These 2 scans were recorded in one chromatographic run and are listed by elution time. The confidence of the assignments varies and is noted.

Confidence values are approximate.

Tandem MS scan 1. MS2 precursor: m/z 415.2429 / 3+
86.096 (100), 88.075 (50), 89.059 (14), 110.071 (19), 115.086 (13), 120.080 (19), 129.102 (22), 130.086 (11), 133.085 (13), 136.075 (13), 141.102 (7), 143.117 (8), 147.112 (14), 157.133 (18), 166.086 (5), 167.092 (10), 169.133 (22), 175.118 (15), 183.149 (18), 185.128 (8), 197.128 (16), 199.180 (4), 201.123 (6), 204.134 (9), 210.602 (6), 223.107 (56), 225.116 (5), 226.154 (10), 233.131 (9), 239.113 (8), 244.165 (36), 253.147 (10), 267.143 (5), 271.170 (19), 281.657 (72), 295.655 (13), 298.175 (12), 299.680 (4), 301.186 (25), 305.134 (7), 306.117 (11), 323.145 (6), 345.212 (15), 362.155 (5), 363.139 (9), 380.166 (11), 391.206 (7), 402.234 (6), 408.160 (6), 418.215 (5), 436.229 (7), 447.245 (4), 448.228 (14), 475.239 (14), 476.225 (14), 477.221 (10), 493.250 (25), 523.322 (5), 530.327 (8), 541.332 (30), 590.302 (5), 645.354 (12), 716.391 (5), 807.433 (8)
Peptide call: [Carbamidomethyl]-QHGIPIPVTPK
Conf.: 45%
Other candidates: QH[Carbamidomethyl]GIPIPVTPK 25%; anything else 30%
These differ only in where the modification sits.
Explained peaks (top candidate):
ion	m/z
L/I immonium	86.096
H immonium	110.071
y_1-H2O	129.102
y_1-NH3	130.086
y_1	147.112
y_2-H2O	226.154
y_2	244.165
y_5++	271.170
b_5++	295.655
int. PVT	298.175
b_2-H2O	305.134
b_2-NH3	306.117
b_2	323.145
y_3	345.212
b_3-H2O	362.155
b_3-NH3	363.139
b_3	380.166
b_4-H2O	475.239
b_4-NH3	476.225
b_4	493.250
y_5-H2O	523.322
y_5	541.332
b_5	590.302

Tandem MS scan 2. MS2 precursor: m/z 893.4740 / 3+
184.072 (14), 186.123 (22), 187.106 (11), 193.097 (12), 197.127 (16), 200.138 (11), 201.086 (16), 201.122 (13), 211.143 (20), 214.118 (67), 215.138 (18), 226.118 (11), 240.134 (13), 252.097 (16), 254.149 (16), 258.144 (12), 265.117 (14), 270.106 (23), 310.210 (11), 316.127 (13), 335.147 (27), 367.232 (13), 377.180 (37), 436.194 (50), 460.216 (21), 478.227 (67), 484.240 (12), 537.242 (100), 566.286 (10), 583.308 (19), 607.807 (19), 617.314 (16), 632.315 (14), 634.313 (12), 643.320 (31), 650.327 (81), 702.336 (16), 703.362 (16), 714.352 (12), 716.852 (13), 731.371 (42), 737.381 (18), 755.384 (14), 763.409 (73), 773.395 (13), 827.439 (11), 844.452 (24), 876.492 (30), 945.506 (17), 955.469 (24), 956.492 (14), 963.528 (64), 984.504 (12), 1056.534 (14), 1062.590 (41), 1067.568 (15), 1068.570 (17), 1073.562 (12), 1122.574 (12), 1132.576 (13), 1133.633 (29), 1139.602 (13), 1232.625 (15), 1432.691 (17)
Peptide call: [Carbamidomethyl]-VGYTPGVLTDATAELAVSLLLTTC[Carbamidomethyl]R
Conf.: 75%
Other candidates: anything else 25%
Explained peaks:
ion	m/z
a_2	186.123
int. VS	187.106
int. LT-H2O	197.127
int. AE	201.086
int. SL	201.122
b_2	214.118
int. LT	215.138
int. AVS-H2O	240.134
int. PGV	254.149
int. AVS	258.144
int. YT	265.117
y_2	335.147
int. PGVL	367.232
b_3	377.180
y_3	436.194
b_4-H2O	460.216
b_4	478.227
y_4	537.242
int. PGVLTD	583.308
y_5-H2O	632.315
y_5	650.327
b_7	731.371
y_6	763.409
b_8	844.452
y_7	876.492
b_9	945.506
y_8	963.528
y_9	1062.590
y_10	1133.633
b_12	1232.625
b_14	1432.691

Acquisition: Runs compare knockout and wild-type samples across two acquisition batches. The later batch pairs liver and lung samples from individual knockout and wild-type animals; the earlier batch splits samples into H and L groups. Recorded for this sample: genotype: wild type. Digestion was done with trypsin. Dissociation method: HCD.